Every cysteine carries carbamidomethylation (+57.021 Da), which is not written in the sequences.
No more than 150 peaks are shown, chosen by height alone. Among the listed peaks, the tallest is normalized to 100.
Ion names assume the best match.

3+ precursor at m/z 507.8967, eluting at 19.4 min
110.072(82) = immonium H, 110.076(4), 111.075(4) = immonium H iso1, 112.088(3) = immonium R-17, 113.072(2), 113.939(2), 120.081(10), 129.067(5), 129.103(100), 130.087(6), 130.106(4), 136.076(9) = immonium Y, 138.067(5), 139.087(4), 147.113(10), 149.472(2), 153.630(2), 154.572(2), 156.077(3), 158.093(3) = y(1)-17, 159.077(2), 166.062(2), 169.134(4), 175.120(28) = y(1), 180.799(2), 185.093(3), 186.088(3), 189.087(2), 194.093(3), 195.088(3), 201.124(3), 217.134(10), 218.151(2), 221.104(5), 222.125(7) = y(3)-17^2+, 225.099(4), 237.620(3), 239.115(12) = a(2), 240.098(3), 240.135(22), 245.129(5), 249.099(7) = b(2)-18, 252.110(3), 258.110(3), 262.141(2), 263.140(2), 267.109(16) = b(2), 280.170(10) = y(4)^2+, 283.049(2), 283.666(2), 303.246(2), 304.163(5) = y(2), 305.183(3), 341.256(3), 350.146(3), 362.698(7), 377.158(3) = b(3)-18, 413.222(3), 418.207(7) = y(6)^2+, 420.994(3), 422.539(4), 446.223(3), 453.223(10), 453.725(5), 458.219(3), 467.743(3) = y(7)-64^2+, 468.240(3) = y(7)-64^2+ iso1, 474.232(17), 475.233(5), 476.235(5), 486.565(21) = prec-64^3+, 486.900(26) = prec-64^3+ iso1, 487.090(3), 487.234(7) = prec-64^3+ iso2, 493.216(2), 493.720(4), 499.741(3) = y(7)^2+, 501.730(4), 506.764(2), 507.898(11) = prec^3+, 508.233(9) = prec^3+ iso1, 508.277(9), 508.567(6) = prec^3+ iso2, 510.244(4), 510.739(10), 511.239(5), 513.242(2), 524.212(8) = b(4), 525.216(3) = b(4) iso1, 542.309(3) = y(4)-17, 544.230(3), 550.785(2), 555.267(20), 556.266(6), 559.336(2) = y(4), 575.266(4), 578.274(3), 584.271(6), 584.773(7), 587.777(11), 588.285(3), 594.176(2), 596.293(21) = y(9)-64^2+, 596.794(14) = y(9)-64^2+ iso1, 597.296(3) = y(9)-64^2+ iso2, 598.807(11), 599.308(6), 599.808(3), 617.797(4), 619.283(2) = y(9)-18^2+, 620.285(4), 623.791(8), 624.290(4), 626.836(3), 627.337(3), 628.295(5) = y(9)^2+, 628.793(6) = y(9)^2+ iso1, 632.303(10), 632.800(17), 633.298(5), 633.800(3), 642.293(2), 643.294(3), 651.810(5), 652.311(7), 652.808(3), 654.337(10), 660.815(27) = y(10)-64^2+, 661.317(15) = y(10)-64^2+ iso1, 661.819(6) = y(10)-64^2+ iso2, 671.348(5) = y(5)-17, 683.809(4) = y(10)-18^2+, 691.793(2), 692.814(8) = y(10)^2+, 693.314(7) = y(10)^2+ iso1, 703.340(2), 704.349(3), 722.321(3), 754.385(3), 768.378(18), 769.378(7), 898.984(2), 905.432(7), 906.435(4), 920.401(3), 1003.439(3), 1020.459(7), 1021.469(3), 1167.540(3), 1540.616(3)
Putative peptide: HEQEYM(+15.99)EVRER
Confidence in the match: 99%
Modifications: oxidation on M6 | Bond coverage: 7 of 10 | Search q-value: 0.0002

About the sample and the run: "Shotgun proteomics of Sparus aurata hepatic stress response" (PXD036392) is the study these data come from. The biological material was derived from Sparus aurata. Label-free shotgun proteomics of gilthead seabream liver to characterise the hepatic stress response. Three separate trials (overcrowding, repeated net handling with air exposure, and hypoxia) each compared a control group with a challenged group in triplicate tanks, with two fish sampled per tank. Conditions of this sample: material: liver; trial: overcrowding; time: 54 days. Digest: trypsin. Acquisition was done on Q Exactive.